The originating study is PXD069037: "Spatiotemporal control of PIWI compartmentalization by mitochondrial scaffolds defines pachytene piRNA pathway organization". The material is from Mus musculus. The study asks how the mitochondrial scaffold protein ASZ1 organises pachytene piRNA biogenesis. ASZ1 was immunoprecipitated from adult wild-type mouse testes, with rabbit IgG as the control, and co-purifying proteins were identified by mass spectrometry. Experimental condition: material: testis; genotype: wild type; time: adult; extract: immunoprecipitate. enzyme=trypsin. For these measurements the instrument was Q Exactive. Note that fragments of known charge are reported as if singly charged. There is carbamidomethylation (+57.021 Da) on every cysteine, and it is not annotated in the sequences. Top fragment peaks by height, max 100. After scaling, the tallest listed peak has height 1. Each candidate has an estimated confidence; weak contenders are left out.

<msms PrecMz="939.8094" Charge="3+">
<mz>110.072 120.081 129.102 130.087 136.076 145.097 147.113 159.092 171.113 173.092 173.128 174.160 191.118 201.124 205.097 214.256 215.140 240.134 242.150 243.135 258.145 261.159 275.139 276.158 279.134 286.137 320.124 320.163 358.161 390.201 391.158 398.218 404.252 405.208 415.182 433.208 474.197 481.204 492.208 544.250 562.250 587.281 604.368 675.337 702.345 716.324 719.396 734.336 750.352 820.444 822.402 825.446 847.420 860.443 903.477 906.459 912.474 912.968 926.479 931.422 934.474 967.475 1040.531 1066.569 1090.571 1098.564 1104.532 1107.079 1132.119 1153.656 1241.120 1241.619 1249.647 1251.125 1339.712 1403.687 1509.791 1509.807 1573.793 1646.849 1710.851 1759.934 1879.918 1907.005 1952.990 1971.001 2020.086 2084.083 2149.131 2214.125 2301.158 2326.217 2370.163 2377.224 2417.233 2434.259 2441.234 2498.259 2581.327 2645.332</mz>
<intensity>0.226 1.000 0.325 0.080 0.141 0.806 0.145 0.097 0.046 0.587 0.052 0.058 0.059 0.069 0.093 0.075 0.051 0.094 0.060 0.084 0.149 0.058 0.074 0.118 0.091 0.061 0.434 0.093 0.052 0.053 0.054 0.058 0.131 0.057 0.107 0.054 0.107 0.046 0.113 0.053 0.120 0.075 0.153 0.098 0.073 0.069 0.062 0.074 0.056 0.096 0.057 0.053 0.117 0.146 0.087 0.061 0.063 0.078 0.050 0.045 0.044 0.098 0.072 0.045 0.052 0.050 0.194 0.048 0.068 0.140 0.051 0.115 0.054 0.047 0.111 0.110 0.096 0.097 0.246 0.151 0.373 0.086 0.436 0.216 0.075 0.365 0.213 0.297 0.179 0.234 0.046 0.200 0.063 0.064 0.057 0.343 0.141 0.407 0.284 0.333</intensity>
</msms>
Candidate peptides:
  TAFGDLEIFLHGLGLEHM[Oxidation]TDSLKEK (0.99)
Theoretical neutral mass: 2816.4055 Da
Mass error: +0.3 ppm
Bonds covered: 19 of 24
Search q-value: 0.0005
Protein's organism: Mus musculus
Order not fixed by the main ion series: T1-A2, G12-L13, G14-E16, S21-L22
Interpreted peaks: imm(F) (120.081), a2 (145.097), b2 (173.092), internal-FGD (320.124), y22 (2498.259), y15 (1710.851), y17 (1971.001), y22-CH4SO (2434.259), y23 (2645.332), y1-H2O (129.102), y18 (2084.083), y23-CH4SO (2581.327), y14 (1573.793), imm(H) (110.072), y17-CH4SO (1907.005), y18-CH4SO (2020.086), y20 (2326.217), y9 (1104.532), y19-CH4SO (2149.131), y5 (604.368), y15-CH4SO (1646.849), y2-H2O (258.145), y1 (147.113), y21 (2441.234), y3 (404.252), y2 (276.158), b8 (847.420), y22-NH3 2+ isotope (1241.619), b5 (492.208), y12 (1403.687), internal-GDLE (415.182), b5-H2O (474.197), y8 (967.475), y14-CH4SO (1509.791), y7 (820.444), b3 (320.163), internal-FG (205.097), y16-H2O 2+ (903.477), y16-CH4SO (1759.934), internal-LE (243.135), y1-NH3 (130.087), y16 2+ isotope (912.968), b6-H2O (587.281), y17-H2O (1952.990), b7 (734.336), y12 2+ (702.345), internal-SL (201.124), b7-H2O (716.324), y16 2+ (912.474), y6 (719.396), internal-IF (261.159), internal-FLH (398.218), internal-FGDL (433.208), y22 2+ (1249.647), internal-EIF (390.201), internal-SL-CO (173.128), internal-DLE (358.161), internal-LE-CO (215.140), y22-NH3 2+ (1241.120), y19-NH3 2+ (1098.564), y19 2+ (1107.079), internal-GL (171.113)